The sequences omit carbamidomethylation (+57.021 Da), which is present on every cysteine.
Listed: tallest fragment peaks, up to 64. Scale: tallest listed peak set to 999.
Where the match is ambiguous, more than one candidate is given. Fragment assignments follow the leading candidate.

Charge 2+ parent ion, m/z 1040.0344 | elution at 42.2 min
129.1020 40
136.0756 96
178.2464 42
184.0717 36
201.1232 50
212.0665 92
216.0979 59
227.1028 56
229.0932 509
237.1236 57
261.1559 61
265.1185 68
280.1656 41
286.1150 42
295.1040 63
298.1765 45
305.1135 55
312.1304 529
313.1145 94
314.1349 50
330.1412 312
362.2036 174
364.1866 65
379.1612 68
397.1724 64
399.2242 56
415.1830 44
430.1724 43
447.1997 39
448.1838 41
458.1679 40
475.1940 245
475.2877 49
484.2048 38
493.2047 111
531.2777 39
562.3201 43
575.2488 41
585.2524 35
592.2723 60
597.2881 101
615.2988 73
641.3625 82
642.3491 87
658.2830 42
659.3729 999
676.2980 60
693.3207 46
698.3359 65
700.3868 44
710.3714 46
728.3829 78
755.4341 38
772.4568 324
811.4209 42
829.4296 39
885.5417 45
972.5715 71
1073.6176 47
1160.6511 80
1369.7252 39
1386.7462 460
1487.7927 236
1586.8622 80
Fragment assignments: y2 +NK 261.1559, y3 +T 362.2036, y4 +I 475.2877, y5 +S 562.3201, y6 +P 659.3729, y7 +L 772.4568, y8 +I 885.5417, y9 +S 972.5715, y10 +T 1073.6176, y11 +S 1160.6511, y13 +PE 1386.7462, y14 +T 1487.7927, y15 +V 1586.8622, b2 +NN 229.0932, b3 +T 330.1412, b4 +Y 493.2047, b5 +V 592.2723, b6 +T 693.3207, y1-H2O 129.1020, y6-H2O 641.3625, y6-NH3 642.3491, y7-NH3 755.4341, y13-NH3 1369.7252, b2-NH3 212.0665, b3-H2O 312.1304, b3-NH3 313.1145, b4-H2O 475.1940, b5-NH3 575.2488, b6-NH3 676.2980, internal VT 201.1232, internal NT 216.0979, internal PE 227.1028, internal TY-CO 237.1236, internal TY 265.1185, internal VTP-H2O 280.1656, internal VTP 298.1765, internal PES 314.1349, internal TYV 364.1866, internal NTY 379.1612, internal PSIT 399.2242, internal TPES 415.1830, internal PESTSI 615.2988, imm. Y 136.0756
Match: NNTYVTPESTSILPSITNK
Match confidence: very high
Modified residues: none
Chemical formula: C90H147N23O33
Precursor error: +0.5 ppm
Intensity explained: 85%
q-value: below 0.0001
Order not shown by the fragments: P7-E8, N18-K19

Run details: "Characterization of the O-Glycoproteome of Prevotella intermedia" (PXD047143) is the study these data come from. Sample source (organism): Prevotella intermedia ATCC 25611 = DSM 20706. Conditions of this sample: strain: ATCC 25611. Digestion protease: trypsin. Spectra were acquired on Orbitrap Fusion Lumos.